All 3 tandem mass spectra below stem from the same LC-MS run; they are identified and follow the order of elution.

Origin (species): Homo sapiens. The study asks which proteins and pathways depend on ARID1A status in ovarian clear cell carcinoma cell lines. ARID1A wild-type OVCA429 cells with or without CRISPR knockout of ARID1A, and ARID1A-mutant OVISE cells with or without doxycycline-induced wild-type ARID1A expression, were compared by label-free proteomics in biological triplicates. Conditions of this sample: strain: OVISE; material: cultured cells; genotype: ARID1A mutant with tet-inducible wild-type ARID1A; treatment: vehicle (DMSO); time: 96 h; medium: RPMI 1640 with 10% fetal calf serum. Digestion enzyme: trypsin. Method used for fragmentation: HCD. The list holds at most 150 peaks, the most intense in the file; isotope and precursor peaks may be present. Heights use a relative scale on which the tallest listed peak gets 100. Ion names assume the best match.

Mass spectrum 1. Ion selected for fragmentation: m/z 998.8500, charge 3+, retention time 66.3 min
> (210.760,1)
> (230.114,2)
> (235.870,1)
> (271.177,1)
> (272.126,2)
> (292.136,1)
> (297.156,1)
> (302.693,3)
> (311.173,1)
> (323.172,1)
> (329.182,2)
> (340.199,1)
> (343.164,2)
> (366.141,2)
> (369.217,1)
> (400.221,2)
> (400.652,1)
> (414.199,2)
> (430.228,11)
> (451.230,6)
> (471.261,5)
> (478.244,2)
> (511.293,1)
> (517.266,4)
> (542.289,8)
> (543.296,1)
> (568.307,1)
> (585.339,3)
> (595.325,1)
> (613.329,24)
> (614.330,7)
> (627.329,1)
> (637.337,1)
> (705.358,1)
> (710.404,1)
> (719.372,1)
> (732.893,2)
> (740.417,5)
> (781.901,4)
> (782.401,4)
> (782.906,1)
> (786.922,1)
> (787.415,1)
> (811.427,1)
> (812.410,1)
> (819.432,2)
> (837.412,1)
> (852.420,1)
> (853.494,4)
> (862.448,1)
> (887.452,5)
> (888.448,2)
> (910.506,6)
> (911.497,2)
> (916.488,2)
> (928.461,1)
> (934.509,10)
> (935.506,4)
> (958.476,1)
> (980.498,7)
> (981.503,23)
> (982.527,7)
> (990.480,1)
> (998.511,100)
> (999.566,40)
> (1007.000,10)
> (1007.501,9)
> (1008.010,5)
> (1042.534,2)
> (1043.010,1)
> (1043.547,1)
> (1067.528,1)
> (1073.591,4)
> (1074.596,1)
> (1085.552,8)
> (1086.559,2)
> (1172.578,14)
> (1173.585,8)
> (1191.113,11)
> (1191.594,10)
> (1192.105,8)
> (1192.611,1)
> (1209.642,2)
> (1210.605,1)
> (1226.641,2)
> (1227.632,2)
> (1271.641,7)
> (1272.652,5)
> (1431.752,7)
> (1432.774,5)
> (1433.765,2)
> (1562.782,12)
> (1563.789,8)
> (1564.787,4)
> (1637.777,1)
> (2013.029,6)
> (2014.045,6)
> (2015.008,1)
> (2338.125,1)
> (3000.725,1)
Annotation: {"613.329": "b7+", "1172.578": "y12+", "1562.782": "y16+", "430.228": "y4+", "1191.113": "y25++", "1007.000": "y21++", "1007.501": "y21++ 13C", "1563.789": "y16+ 13C", "1085.552": "y11+", "1173.585": "y12+ 13C", "542.289": "b6+", "614.330": "b7+ 13C", "1431.752": "b16+", "1271.641": "y13+", "2014.045": "y21+ 13C", "910.506": "b10+", "2013.029": "y21+", "451.230": "PGPAQ internal", "1008.010": "y21++ 13C2", "887.452": "y9+", "471.261": "b5+", "1272.652": "y13+ 13C", "781.901": "y16++", "782.401": "y16++ 13C", "517.266": "y5+", "1564.787": "y16+ 13C2", "585.339": "a7+", "400.221": "b4+", "1226.641": "y26++", "1086.559": "y11+ 13C", "911.497": "b20++", "329.182": "b3+", "1042.534": "y22++", "888.448": "y9+ 13C", "272.126": "AEA internal", "478.244": "PGHVS internal", "343.164": "AEAA internal", "543.296": "b6+ 13C", "595.325": "b7-H2O+", "369.217": "APTV internal", "311.173": "b3-H2O+", "627.329": "y13-H2O++", "297.156": "PAQ internal", "811.427": "b9+", "323.172": "APGP internal", "719.372": "y7+", "782.906": "y16++ 13C2", "1067.528": "y11-H2O+", "958.476": "y20++", "568.307": "b13++", "837.412": "y17-NH3++"}
Candidate: KAEAAAAPTVAPGPAQPGHVSPTPATTSPGEK as its M+1 isotope [0.90]
Mods: none
Chemical formula: C130H209N37O44
Matched intensity: 47%
Stretches of unproven order: K1-E3, P8-T9, P14-Q16, P17-H19, P22-T23, P24-A25, P29-K32

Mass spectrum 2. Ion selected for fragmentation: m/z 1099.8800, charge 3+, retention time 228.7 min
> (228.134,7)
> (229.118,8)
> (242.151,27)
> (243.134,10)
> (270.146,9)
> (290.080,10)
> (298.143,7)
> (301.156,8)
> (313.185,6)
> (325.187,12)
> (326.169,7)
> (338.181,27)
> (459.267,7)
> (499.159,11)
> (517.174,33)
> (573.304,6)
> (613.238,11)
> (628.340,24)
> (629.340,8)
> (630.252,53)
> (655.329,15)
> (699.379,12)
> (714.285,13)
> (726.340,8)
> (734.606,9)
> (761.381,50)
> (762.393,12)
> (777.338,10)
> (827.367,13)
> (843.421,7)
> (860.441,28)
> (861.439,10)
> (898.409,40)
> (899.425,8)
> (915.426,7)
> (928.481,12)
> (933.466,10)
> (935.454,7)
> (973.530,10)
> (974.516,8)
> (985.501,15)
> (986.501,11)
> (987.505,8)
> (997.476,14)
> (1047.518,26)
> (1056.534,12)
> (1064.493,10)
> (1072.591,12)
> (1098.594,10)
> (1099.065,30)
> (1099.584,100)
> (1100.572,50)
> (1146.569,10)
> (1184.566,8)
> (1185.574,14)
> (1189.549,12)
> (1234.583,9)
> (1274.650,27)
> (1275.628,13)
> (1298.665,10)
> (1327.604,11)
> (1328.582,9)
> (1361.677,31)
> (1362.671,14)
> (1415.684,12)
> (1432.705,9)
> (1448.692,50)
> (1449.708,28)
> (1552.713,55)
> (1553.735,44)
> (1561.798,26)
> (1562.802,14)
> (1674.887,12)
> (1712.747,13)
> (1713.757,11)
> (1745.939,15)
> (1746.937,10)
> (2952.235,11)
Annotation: {"1552.713": "y14+", "761.381": "b6+", "898.409": "y7+", "860.441": "b7+", "338.181": "y2+", "997.476": "y8+", "714.285": "y5+", "827.367": "y6+", "1712.747": "y15+", "1072.591": "b9+", "1327.604": "y11+", "1713.757": "y15+ 13C", "613.238": "y4+", "973.530": "b8+", "861.439": "b7+ 13C", "301.156": "b2-H2O+", "843.421": "b7-NH3+"}
Candidate: (ac)-LYQSNLVLVSAINGAC(cam)PAGGC(cam)LVALTC(cam)DYR [0.90]
Mods: acetylation on the N-terminus, carbamidomethylation on C16, carbamidomethylation on C21 and carbamidomethylation on C27
Chemical formula: C142H229N39O45S3
Mass error: +5.8 ppm
Matched intensity: 25%
Stretches of unproven order: L1-L6, S10-A15, P17-G19, G20-L22, C27-D28, Y29-R30

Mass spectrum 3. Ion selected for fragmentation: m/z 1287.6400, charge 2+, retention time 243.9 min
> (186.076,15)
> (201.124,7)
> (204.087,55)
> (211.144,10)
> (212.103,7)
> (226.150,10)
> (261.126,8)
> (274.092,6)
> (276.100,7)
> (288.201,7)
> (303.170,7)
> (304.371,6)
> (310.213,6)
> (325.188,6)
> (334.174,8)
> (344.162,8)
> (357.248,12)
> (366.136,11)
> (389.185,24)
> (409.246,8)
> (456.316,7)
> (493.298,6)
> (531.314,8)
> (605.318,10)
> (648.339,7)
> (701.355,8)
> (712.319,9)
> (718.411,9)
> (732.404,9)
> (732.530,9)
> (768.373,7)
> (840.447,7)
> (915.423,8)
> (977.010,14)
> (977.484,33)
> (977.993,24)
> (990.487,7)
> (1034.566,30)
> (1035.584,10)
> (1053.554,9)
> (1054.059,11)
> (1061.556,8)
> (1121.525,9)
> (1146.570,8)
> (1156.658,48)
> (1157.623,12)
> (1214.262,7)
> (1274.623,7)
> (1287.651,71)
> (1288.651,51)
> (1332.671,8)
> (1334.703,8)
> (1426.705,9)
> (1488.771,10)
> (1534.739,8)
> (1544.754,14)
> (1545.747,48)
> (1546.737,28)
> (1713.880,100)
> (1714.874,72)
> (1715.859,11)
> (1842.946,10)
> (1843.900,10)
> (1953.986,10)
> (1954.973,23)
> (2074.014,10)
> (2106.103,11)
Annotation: {"1713.880": "y14+", "1714.874": "y14+ 13C", "1156.658": "y9+", "977.484": "y16-H2O++", "389.185": "b3+", "977.993": "y16-H2O++ 13C", "1954.973": "y16-NH3+", "1488.771": "y12+", "1953.986": "y16-H2O+", "1842.946": "y15+", "605.318": "y4+", "718.411": "y5+", "261.126": "b2+", "288.201": "y2+", "325.188": "b3-CH4SO+"}
Candidate: LM(ox)QLTEEPQNSMPDIIIWMIR [0.90]
Mods: oxidation on M2
Chemical formula: C113H184N28O34S3
Mass error: -1.5 ppm
Matched intensity: 36%
Stretches of unproven order: L1-M2, L4-E6, P8-Q9, N10-M12, P13-I16, W18-M19, I20-R21